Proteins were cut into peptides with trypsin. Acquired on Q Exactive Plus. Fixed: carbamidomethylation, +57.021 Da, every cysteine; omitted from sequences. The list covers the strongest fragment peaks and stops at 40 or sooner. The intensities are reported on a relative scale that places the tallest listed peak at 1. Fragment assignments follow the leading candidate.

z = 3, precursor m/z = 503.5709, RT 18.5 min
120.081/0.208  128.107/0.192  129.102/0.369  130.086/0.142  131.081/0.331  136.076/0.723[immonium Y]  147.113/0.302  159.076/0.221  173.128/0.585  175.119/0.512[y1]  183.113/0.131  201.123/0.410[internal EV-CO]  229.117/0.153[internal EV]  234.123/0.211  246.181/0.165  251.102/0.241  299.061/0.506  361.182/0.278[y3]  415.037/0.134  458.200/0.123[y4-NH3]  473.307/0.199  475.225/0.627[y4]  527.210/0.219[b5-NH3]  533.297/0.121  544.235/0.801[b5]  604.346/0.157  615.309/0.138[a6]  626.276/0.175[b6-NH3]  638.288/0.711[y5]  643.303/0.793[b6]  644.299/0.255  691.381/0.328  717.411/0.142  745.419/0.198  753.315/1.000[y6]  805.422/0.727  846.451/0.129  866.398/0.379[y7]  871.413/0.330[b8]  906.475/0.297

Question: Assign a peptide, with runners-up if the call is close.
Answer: KGDNEVIDYNGER, 99%